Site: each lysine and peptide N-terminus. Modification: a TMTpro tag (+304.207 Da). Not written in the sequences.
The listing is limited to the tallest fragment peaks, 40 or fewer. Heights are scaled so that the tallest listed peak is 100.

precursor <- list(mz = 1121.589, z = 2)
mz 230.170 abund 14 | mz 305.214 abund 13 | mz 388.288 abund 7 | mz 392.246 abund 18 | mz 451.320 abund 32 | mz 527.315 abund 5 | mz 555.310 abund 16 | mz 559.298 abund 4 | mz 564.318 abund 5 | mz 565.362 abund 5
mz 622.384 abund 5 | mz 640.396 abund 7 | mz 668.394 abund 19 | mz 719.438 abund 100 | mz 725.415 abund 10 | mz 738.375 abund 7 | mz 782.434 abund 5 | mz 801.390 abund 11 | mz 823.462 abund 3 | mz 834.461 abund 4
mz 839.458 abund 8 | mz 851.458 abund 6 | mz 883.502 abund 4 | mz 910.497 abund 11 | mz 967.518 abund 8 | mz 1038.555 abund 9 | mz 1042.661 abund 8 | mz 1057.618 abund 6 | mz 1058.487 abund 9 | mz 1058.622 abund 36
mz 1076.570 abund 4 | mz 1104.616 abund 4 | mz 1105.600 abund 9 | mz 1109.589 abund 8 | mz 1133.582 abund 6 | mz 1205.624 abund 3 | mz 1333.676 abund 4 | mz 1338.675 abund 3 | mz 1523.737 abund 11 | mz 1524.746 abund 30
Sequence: SYLGGGAGAAGGGGADPGNK
Chance of being right: 99%
Chemical formula: C83[13C]14H154N24[15N]4O32
Monoisotopic mass: 2241.1635 Da
Intensity explained: 64%
Bond coverage: 16 of 19
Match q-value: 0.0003
Protein: Transcriptional repressor protein YY1 (Yy1, Q00899)
Protein positions: 184-203
Organism: Mus musculus
Observed mass: 2241.163 Da
Residues whose order the peaks leave open: G12-A15
Identified fragments: cleaved tag at 305.214; b1 at 392.246; y1 at 451.320; a2 at 527.315; b2 at 555.310; y2 at 565.362; y3 at 622.384; a3 at 640.396; b3 at 668.394; y4 at 719.438; b4 at 725.415; b5 at 782.434; y5 at 834.461; b6 at 839.458; b7 at 910.497; b8 at 967.518; b9 at 1038.555; y9 at 1076.570; b10 at 1109.589; y10 at 1133.582; b12-H2O at 1205.624; b16 at 1523.737

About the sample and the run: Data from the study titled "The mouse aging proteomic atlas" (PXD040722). Sample species: Mus musculus. Enzymatic digestion was performed using trypsin. Instrument for these spectra: Orbitrap Fusion Lumos.